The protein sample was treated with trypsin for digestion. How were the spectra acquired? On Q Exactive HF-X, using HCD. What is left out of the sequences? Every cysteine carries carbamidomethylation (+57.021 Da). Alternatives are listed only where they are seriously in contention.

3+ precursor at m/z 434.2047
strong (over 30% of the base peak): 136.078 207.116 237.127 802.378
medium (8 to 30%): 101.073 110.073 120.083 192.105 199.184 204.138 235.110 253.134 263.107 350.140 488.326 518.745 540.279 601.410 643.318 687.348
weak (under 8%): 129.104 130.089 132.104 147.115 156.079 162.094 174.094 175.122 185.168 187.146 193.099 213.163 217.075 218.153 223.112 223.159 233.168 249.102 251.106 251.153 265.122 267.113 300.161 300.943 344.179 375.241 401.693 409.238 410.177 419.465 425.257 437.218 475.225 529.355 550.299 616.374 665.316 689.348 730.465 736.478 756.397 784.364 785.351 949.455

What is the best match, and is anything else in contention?
1. TYSFDFMRPH (0.99)

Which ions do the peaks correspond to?
| m/z | ion |
|---|---|
| 110.073 | imm. H |
| 120.083 | imm. F |
| 136.078 | imm. Y |
| 156.079 | y1+ |
| 207.116 | SF-CO internal |
| 223.112 | YS-CO internal |
| 235.110 | SF internal |
| 237.127 | a2+ |
| 251.106 | YS internal |
| 253.134 | y2+ |
| 263.107 | FD internal |
| 265.122 | b2+ |
| 344.179 | y5++ |
| 350.140 | SFD internal |
| 401.693 | y6++ |
| 409.238 | y3+ |
| 410.177 | FDF internal |
| 475.225 | y7++ |
| 518.745 | y8++ |
| 540.279 | y4+ |
| 687.348 | y5+ |
| 784.364 | y6-H2O+ |
| 785.351 | y6-NH3+ |
| 802.378 | y6+ |
| 949.455 | y7+ |

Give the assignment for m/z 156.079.
The signal at m/z 156.079 corresponds to y1+, namely the last residue (H), charge 1+.

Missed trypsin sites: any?
Count: 0.

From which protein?
Putative esterase (BTBSAS_60056, A0A2X0QNM2, Brochothrix thermosphacta), residues 44 to 53 (not unique: other genes encoding it, 1).

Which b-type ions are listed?
b2.